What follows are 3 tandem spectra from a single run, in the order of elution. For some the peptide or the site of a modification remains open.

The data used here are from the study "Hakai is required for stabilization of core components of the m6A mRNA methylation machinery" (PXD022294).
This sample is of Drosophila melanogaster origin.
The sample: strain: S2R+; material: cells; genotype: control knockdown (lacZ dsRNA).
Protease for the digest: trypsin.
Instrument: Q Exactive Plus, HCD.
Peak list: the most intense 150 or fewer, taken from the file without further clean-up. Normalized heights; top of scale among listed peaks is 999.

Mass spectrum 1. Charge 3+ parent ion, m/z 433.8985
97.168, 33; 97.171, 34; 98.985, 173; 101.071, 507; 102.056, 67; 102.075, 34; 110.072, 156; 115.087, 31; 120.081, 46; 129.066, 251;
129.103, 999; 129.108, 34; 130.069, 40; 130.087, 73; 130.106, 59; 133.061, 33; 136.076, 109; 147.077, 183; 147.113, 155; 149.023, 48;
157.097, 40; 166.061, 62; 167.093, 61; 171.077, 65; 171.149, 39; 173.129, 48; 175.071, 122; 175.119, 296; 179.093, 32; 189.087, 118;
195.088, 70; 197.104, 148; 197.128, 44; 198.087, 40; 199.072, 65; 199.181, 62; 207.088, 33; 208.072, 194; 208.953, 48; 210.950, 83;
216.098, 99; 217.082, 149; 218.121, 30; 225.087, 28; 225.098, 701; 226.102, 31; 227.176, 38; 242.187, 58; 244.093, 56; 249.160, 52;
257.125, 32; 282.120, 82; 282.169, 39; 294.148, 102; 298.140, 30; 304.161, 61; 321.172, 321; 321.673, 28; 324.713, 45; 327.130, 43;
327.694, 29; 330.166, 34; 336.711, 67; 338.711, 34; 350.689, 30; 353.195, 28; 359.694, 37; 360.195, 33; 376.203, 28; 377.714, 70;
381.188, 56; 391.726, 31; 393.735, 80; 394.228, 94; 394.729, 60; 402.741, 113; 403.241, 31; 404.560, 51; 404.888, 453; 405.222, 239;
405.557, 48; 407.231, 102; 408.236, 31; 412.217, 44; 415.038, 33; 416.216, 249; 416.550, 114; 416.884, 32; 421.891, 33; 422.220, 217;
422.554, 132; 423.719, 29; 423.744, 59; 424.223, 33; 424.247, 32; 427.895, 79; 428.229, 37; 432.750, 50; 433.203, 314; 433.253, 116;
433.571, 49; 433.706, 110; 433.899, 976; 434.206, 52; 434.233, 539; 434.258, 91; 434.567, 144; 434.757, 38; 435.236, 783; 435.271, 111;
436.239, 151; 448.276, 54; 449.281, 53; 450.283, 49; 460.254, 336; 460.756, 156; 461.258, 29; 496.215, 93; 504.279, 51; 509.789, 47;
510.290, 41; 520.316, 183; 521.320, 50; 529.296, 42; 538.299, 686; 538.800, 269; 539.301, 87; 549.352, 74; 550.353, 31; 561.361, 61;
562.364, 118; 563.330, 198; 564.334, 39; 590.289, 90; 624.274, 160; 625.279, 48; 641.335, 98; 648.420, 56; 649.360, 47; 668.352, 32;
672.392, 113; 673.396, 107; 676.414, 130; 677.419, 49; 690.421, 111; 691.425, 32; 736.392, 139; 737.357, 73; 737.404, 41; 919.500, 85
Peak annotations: no assignments
Best match: unidentified

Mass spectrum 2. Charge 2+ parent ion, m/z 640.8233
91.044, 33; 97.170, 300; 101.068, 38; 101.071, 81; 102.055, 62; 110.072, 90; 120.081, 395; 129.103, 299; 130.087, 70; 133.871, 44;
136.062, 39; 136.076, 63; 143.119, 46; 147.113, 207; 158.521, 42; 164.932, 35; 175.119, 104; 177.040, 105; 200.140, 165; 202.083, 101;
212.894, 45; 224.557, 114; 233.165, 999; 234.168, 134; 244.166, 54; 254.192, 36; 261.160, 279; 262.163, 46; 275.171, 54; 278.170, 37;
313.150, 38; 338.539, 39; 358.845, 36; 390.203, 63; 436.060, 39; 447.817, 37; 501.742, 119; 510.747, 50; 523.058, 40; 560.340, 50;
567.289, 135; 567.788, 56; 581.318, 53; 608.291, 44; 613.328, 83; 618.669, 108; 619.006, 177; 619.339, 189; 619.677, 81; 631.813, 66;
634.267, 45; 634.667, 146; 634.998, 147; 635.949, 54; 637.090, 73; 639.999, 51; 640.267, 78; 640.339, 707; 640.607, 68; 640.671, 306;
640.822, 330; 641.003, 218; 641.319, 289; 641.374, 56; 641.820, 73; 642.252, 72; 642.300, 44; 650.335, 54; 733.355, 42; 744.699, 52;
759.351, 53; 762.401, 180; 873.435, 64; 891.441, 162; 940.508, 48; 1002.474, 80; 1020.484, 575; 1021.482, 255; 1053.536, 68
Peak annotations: 147.113 -> y1 +K, 560.340 -> y5, 762.401 -> y7 +SD, 891.441 -> y8 +E, 1020.484 -> y9 +E, 510.747 -> y9^2, 567.289 -> y10^2 +I, 261.160 -> b2 +FI, 390.203 -> b3 +E, 129.103 -> y1-18, 130.087 -> y1-17, 873.435 -> y8-18, 1002.474 -> b9-17, 501.742 -> b9-17^2, 233.165 -> a2, 631.813 -> precursor-18^2, 640.822 -> precursor^2, 200.140 -> internal AK, 102.055 -> immonium E, 120.081 -> immonium F, 234.168 -> a2 iso1, 262.163 -> b2 iso1, 567.788 -> y10^2 iso1, 641.319 -> precursor^2 iso1, 641.820 -> precursor^2 iso2, 1021.482 -> y9 iso1
Best match: FIEESDAKVDK
Confidence in the match: 90%

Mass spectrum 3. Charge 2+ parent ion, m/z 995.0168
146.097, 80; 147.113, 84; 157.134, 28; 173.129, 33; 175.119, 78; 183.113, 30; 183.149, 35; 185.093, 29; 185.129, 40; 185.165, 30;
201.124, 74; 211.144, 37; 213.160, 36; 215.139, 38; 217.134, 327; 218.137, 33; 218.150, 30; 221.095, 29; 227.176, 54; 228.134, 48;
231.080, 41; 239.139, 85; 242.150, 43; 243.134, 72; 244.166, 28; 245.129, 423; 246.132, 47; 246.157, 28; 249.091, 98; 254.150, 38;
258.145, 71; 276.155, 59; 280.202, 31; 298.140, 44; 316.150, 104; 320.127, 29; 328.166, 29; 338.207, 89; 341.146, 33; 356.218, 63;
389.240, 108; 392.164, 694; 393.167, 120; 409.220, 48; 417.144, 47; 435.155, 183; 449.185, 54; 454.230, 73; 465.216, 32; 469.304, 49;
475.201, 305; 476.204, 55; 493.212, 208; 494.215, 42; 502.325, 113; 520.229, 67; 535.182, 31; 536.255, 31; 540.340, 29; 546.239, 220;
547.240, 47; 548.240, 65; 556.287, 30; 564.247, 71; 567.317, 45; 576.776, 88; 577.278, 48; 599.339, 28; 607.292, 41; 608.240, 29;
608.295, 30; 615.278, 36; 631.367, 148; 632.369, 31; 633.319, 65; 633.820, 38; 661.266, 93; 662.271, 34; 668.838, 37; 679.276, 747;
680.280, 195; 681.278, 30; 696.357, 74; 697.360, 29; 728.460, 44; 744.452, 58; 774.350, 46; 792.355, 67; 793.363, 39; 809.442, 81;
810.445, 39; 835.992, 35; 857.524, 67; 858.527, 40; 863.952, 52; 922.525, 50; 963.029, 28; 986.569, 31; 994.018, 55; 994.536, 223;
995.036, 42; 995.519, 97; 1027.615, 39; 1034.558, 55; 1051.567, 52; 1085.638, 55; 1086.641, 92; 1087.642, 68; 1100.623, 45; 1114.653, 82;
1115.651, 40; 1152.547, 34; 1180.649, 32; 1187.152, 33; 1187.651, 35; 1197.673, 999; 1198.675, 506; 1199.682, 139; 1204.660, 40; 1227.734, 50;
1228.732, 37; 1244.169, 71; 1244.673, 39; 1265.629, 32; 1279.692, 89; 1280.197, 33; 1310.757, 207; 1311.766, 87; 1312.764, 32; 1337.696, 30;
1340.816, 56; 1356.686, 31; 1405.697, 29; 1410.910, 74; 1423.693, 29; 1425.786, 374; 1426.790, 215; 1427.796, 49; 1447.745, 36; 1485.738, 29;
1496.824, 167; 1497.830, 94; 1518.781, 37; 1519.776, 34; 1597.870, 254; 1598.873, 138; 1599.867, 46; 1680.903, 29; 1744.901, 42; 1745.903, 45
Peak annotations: no assignments
Best match: no reliable match